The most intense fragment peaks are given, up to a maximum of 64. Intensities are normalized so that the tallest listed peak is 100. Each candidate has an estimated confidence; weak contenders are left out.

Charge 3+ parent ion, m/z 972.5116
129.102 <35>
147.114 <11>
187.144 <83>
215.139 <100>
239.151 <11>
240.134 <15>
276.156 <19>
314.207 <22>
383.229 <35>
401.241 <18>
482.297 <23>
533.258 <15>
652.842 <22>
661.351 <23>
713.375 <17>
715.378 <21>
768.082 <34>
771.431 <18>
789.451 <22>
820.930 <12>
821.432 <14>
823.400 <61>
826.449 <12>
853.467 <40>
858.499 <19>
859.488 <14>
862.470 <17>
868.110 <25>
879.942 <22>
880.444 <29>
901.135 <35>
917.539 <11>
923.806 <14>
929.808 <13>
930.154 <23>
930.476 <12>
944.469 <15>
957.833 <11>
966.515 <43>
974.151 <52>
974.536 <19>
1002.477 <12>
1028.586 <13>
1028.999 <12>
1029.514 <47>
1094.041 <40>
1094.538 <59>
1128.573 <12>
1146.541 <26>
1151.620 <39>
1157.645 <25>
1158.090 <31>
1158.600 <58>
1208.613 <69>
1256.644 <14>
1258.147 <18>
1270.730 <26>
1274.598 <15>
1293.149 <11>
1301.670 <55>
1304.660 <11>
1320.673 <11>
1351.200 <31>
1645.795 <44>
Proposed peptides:
  TLVSVTKEGLELPEDEEEKKKQEEK (very strong, 99%)
Monoisotopic mass: 2914.5023 Da
Mass error: +3.7 ppm
Explained intensity: 72%
Source protein: Heat shock protein HSP 90-alpha (HSP90AA1, P07900)
Protein positions: 540-564
Neutral mass: 2914.513 Da
Order not shown by the fragments: T1-L2, G9-L10, P13-D15, Q22-E23
Peak assignments: 129.102 y1-18; 147.114 y1; 187.144 a2; 215.139 b2; 276.156 y2; 314.207 b3; 383.229 b4-18; 401.241 b4; 482.297 b5-18; 533.258 y4; 652.842 y10^2; 661.351 y5; 771.431 y6-18; 789.451 y6; 823.400 y13^2; 858.499 b8; 868.110 y22^3; 879.942 y14^2; 880.444 y14^2 13C; 901.135 y23^3; 917.539 y7; 944.469 y15^2; 966.515 p-18^3; 1028.586 b10; 1029.514 y17^2; 1094.041 y18^2; 1094.538 y18^2 13C; 1157.645 b11; 1158.090 y19^2; 1158.600 y9-17; 1208.613 y20^2; 1258.147 y21^2; 1270.730 b12; 1293.149 y22-17^2; 1301.670 y22^2; 1304.660 y10; 1320.673 b23^2; 1351.200 y23^2; 1645.795 y13

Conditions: Sample: Homo sapiens. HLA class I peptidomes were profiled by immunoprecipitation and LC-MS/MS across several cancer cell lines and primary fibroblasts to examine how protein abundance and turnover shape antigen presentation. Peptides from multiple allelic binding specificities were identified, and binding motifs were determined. The sample: strain: HCC1937; material: cells; extract: HLA class I bound peptides (immunoprecipitation); method: Q Exactive. The method of fragmentation was HCD.